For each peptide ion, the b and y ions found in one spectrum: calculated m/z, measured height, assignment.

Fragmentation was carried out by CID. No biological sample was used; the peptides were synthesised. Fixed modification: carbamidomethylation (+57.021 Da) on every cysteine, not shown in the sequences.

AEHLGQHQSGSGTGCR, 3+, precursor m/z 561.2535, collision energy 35
<peaks>
201.087[2] (b2)
338.146[12] (b3)
387.188[3] (b7++)
392.171[5] (y3)
451.230[47] (b4)
455.196[5] (y9++)
493.219[4] (y4)
494.733[100] (b9++)
508.251[3] (b5)
523.725[17] (y10++)
550.240[39] (y5)
595.271[2] (b12++)
616.265[37] (y12++)
636.310[5] (b6)
637.272[11] (y6)
645.795[2] (b13++)
672.807[23] (y13++)
694.294[17] (y7)
741.337[16] (y14++)
754.321[4] (b15++)
773.369[11] (b7)
781.326[28] (y8)
909.384[2] (y9)
</peaks>

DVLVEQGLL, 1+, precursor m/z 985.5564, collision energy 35
<peaks>
328.187[1] (b3)
427.255[2] (b4)
430.266[3] (y4)
556.298[3] (b5)
559.309[6] (y5)
658.377[3] (y6)
684.356[7] (b6)
741.378[16] (b7)
771.461[4] (y7)
854.462[100] (b8)
</peaks>

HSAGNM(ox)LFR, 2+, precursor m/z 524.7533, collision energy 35
<peaks>
175.119[10] (y1)
225.098[64] (b2)
296.135[7] (b3)
322.187[5] (y2)
353.157[2] (b4)
435.271[3] (y3)
456.224[9] (y8++)
467.200[3] (b5)
582.307[2] (y4)
614.235[2] (b6)
696.350[3] (y5)
727.319[5] (b7)
753.371[33] (y6)
824.408[100] (y7)
874.388[10] (b8)
911.440[69] (y8)
</peaks>

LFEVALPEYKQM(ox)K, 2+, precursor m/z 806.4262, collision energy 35
<peaks>
261.160[3] (b2)
390.202[8] (b3)
470.234[2] (y7++)
489.271[4] (b4)
526.776[2] (y8++)
550.302[2] (y4)
560.308[15] (b5)
562.294[1] (y9++)
611.829[6] (y10++)
673.392[17] (b6)
676.350[8] (y11++)
713.365[8] (y5)
733.373[1] (b12++)
749.884[3] (y12++)
770.445[1] (b7)
842.408[2] (y6)
939.460[100] (y7)
1052.544[20] (y8)
1062.551[2] (b9)
1123.582[18] (y9)
1222.650[4] (y10)
1318.704[2] (b11)
1351.693[2] (y11)
</peaks>

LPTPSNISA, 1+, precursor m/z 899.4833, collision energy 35
<peaks>
404.214[1] (y4)
409.245[1] (b4)
491.246[2] (y5)
496.277[8] (b5)
588.299[100] (y6)
610.320[22] (b6)
689.346[23] (y7)
723.404[66] (b7)
786.399[20] (y8)
810.436[77] (b8)
</peaks>

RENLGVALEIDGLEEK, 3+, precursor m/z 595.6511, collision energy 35
<peaks>
203.103[2] (y3++)
259.645[2] (y4++)
276.155[9] (y2)
286.151[2] (b2)
288.155[4] (y5++)
335.188[7] (b6++)
345.669[4] (y6++)
370.706[29] (b7++)
400.194[2] (b3)
402.211[7] (y7++)
405.198[36] (y3)
427.248[48] (b8++)
466.732[11] (y8++)
491.769[80] (b9++)
513.278[5] (b4)
518.282[9] (y4)
523.274[32] (y9++)
548.311[61] (b10++)
570.299[48] (b5)
575.304[59] (y5)
605.825[18] (b11++)
608.327[11] (y11++)
634.336[20] (b12++)
636.838[4] (y12++)
669.368[36] (b6)
690.330[100] (y6)
693.380[7] (y13++)
740.405[43] (b7)
750.401[9] (y14++)
755.399[43] (b14++)
803.415[54] (y7)
814.923[5] (y15++)
819.920[23] (b15++)
853.489[14] (b8)
932.457[30] (y8)
982.532[16] (b9)
1045.541[9] (y9)
1116.578[2] (y10)
</peaks>

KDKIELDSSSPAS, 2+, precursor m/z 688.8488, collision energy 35
<peaks>
244.129[4] (b2)
274.140[51] (y3)
361.172[10] (y4)
372.224[5] (b3)
448.204[4] (y5)
485.308[11] (b4)
535.236[18] (y6)
552.283[3] (b10++)
567.288[1] (y11++)
600.809[15] (b11++)
614.351[25] (b5)
624.801[1] (y12++)
636.328[82] (b12++)
650.263[15] (y7)
727.435[34] (b6)
763.347[15] (y8)
842.462[53] (b7)
892.389[12] (y9)
929.494[11] (b8)
1005.474[5] (y10)
1016.526[19] (b9)
1103.558[100] (b10)
1133.568[7] (y11)
1248.595[9] (y12)
</peaks>

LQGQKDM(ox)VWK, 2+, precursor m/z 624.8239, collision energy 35
<peaks>
242.150[36] (b2)
333.192[36] (y2)
432.261[9] (y3)
504.253[64] (y8++)
551.771[27] (b9++)
568.282[36] (y9++)
579.296[55] (y4)
670.352[36] (b6)
694.323[27] (y5)
822.418[27] (y6)
916.456[55] (b8)
1007.498[100] (y8)
1102.535[55] (b9)
</peaks>

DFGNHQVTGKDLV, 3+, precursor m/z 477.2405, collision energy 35
<peaks>
263.103[9] (b2)
316.684[3] (y6++)
399.680[7] (b7++)
450.204[6] (b8++)
498.777[1] (y9++)
531.314[5] (y5)
555.799[2] (y10++)
584.309[100] (y11++)
632.361[12] (y6)
656.818[12] (b12++)
657.844[2] (y12++)
798.353[1] (b7)
</peaks>

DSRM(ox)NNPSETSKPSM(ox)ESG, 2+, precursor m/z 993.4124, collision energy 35
<peaks>
623.234[57] (y6)
734.289[17] (b6)
751.329[9] (y7)
838.361[9] (y8)
912.380[13] (b16++)
918.373[9] (b8)
935.899[100] (y17++)
939.409[17] (y9)
1047.416[22] (b9)
1148.464[9] (b10)
1235.496[9] (b11)
1252.536[13] (y12)
1363.591[74] (b12)
</peaks>

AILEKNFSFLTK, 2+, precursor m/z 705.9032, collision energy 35
<peaks>
248.160[7] (y2)
298.213[6] (b3)
361.245[5] (y3)
371.710[2] (y6++)
427.255[7] (b4)
492.779[7] (y8++)
508.313[9] (y4)
525.785[2] (b9++)
555.350[3] (b5)
557.301[11] (y9++)
595.345[12] (y5)
613.843[100] (y10++)
632.850[4] (b11++)
669.393[9] (b6)
670.385[13] (y11++)
742.413[17] (y6)
816.461[5] (b7)
856.456[56] (y7)
903.493[5] (b8)
984.551[42] (y8)
1050.562[8] (b9)
1113.594[22] (y9)
1163.646[15] (b10)
1226.678[19] (y10)
1264.694[10] (b11)
</peaks>

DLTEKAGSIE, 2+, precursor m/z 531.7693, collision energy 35
<peaks>
229.118[24] (b2)
261.145[7] (y2)
329.674[1] (b6++)
330.166[14] (b3)
348.177[3] (y3)
405.198[5] (y4)
417.714[35] (y8++)
458.243[8] (b9++)
459.209[8] (b4)
474.256[2] (y9++)
476.235[9] (y5)
587.304[5] (b5)
604.330[22] (y6)
658.341[8] (b6)
715.362[8] (b7)
733.373[34] (y7)
802.394[12] (b8)
834.420[100] (y8)
915.478[37] (b9)
</peaks>